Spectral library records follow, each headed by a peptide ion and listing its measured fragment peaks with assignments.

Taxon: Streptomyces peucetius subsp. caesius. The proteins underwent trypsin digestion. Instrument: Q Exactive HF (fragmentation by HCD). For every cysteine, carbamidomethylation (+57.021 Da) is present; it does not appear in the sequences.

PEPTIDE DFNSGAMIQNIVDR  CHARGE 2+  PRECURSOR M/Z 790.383
1317.6536 | 116 = y12 / 1300.6304 | 91 = y12-NH3 / 1203.6127 | 401 = y11 / 1116.5828 | 628 = y10 / 1059.5594 | 308 = y9 / 1001.5653 | 68 / 1000.5626 | 61 / 988.5247 | 839 = y8 /
988.3007 | 65 / 913.5369 | 60 / 857.4854 | 693 = y7 / 744.4023 | 659 = y6 / 743.4270 | 120 / 727.3741 | 197 = y6-NH3 / 726.3860 | 75 = y6-H2O / 644.3630 | 170 /
616.3422 | 311 = y5 / 592.2345 | 85 = b6 / 575.2123 | 112 = b6-NH3 / 574.2253 | 84 = b6-H2O / 558.2902 | 54 / 531.2787 | 646 / 526.2505 | 98 / 513.2657 | 86 /
502.2959 | 163 = y4 / 464.1801 | 55 = b4 / 458.1653 | 58 / 440.2868 | 92 / 428.1457 | 61 / 416.1616 | 73 / 389.2131 | 312 = y3 / 385.1730 | 83 /
377.1465 | 97 = b3 / 359.1352 | 61 = b3-H2O / 331.1283 | 54 / 326.1726 | 79 / 319.1988 | 130 / 314.1339 | 65 / 313.1147 | 82 / 312.2304 | 75 /
301.5006 | 90 / 290.1457 | 189 = y2 / 263.1028 | 320 = b2 / 262.1192 | 156 = FN internal / 259.1046 | 104 = NSG internal / 258.1444 | 56 / 242.1496 | 57 = IQ internal / 235.1079 | 999 = a2 /
228.1342 | 201 = NI internal / 217.0980 | 84 / 216.0989 | 57 = SGA internal / 213.1597 | 436 / 211.1452 | 60 / 202.0822 | 262 = NS internal / 185.1650 | 350 / 183.1497 | 95 /
175.1360 | 54 / 175.1192 | 762 = y1 / 175.0881 | 87 / 174.0879 | 82 = NS-CO internal / 147.1132 | 63 / 136.0755 | 150 / 129.1026 | 90 / 120.0813 | 317 = imm F
Estimated probability: 0.99